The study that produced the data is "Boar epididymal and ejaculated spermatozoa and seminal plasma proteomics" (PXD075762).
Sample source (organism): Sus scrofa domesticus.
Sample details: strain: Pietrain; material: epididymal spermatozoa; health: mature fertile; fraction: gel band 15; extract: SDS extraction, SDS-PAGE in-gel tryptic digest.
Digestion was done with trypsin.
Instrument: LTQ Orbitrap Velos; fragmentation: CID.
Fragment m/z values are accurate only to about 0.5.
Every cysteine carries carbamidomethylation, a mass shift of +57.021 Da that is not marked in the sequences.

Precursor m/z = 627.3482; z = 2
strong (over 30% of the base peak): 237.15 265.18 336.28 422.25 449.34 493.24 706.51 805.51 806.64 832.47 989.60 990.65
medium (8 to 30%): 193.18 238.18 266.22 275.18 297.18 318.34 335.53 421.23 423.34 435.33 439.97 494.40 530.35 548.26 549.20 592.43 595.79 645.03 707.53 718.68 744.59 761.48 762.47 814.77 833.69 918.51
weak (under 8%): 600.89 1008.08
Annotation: 275.18 y(2); 422.25 y(3); 493.24 y(4); 592.43 y(5); 706.51 y(6); 805.51 y(7); 918.51 y(8); 989.60 y(9); 265.18 b(2); 336.28 b(3); 449.34 b(4); 548.26 b(5); 761.48 b(7); 832.47 b(8); 530.35 b(5)-18; 237.15 a(2); 421.23 a(4); 423.34 y(3) 13C; 494.40 y(4) 13C; 707.53 y(6) 13C; 806.64 y(7) 13C; 990.65 y(9) 13C
Leading candidate: TYAIVNVAFQK (confidence 0.99)
Elemental formula: C59H92N14O16
Calculated mass: 1252.6816 Da
Mass error: +0.2 ppm
Explained intensity: 81%
Bond coverage: 8 of 10
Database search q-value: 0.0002
Measured neutral mass: 1252.682 Da